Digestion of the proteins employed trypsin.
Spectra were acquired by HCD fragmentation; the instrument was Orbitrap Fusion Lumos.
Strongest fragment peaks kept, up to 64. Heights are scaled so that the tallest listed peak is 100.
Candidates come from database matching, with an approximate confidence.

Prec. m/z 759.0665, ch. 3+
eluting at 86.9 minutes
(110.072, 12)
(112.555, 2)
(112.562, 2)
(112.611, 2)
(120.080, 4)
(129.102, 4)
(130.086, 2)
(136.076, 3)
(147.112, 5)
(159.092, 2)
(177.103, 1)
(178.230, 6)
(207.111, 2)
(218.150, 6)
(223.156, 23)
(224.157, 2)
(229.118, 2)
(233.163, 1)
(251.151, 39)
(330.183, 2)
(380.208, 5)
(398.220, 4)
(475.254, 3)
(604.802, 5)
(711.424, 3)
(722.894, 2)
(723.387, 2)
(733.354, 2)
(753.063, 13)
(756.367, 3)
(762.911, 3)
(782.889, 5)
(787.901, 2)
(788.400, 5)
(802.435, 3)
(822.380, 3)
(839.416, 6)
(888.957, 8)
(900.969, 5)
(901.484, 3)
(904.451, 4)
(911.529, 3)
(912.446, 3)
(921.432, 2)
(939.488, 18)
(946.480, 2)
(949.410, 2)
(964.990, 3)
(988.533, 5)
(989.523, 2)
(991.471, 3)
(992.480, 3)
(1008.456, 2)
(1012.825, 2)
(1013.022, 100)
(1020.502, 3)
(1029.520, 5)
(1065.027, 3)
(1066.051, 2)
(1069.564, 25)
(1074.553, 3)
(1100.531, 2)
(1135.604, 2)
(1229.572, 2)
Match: HLFTVLVQETREAFEQEAK (confidence 99%)
Modified residues: none | Chemical formula: C102H159N27O32 | Theoretical neutral mass: 2274.1644 Da | Mass error: +5.8 ppm | Explained intensity: 77% | Bond coverage: 13 of 18 | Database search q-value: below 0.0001 | Order not fixed by the main ion series: Q8-E9, T10-A13, F14-E15
Fragment matches: y1 147.112, y2 218.150, y4 475.254, y10^2 604.802, y12^2 733.354, y13^2 782.889, y14^2 839.416, y15^2 888.957, y16^2 939.488, y17^2 1013.022, y18^2 1069.564, b2 251.151, b3 398.220, b6 711.424, b13^2 762.911, b15^2 900.969, b16^2 964.990, b17^2 1029.520, b18^2 1065.027, y1-18 129.102, y1-17 130.086, b3-18 380.208, b17-18^2 1020.502, a2 223.156, parent-18^3 753.063, immonium H 110.072, immonium F 120.080